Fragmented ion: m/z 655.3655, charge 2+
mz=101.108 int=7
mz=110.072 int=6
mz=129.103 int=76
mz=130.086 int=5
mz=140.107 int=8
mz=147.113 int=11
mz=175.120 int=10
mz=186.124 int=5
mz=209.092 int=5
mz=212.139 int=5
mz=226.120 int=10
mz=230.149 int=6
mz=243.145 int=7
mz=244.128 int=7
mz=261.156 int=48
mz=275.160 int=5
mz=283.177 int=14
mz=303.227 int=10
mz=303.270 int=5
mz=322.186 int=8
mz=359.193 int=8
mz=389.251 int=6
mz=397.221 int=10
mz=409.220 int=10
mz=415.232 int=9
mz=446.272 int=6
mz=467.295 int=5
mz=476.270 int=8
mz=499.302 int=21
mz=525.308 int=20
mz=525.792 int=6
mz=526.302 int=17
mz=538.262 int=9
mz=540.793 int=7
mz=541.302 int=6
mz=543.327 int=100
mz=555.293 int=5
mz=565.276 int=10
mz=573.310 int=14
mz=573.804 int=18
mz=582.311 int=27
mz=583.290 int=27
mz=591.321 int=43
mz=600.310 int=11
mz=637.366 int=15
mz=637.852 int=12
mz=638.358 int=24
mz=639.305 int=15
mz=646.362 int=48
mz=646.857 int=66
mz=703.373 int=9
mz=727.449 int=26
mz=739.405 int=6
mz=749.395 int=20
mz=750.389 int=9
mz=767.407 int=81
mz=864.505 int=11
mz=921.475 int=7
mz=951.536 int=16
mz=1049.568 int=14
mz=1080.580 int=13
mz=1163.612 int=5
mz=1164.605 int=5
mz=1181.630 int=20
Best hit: KTESHK(+56.03)PGKNK (90%)
Precursor error: +1.1 ppm
Bond coverage: 10 of 10
Protein match: Histone H2A type 2-B (H2AC21, Q8IUE6)
Location: 120-130
Organism: Homo sapiens
Neutral mass: 1308.716 Da
Marked peaks: 101.108 is a1; 110.072 is Imm-H; 129.103 is y1-H2O; 130.086 is y1-NH3; 147.113 is y1; 186.124 is int(GK); 212.139 is b2-H2O; 230.149 is b2; 243.145 is y2-H2O; 244.128 is y2-NH3; 261.156 is y2; 283.177 is int(PGK); 322.186 is int(HK(+56.03)); 359.193 is b3; 389.251 is y3; 397.221 is int(PGKN); 409.220 is int(SHK(+56.03)); 446.272 is y4; 467.295 is int(K(+56.03)PGK); 476.270 is y8²⁺; 526.302 is y5-NH3; 538.262 is int(ESHK(+56.03)); 540.793 is y9²⁺; 543.327 is y5; 555.293 is a5; 565.276 is b5-H2O; 573.310 is b10-H2O²⁺; 573.804 is b10-NH3²⁺; 582.311 is b10²⁺; 583.290 is b5; 591.321 is y10²⁺; 646.362 is p-H2O²⁺; 646.857 is p-NH3²⁺; 727.449 is y6; 739.405 is a6; 749.395 is b6-H2O; 750.389 is b6-NH3; 767.407 is b6; 864.505 is y7; 921.475 is b8; 951.536 is y8; 1049.568 is b9; 1080.580 is y9; 1163.612 is b10; 1164.605 is y10-NH3; 1181.630 is y10

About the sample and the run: Sample source (organism): Homo sapiens. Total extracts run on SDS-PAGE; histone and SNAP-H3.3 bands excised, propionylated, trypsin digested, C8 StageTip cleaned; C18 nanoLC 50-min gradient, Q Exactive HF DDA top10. Conditions of this sample: strain: U2OS; material: cells (histone gel bands from total extract). The proteins had been digested by trypsin. Run on Q Exactive HF, fragmented with HCD.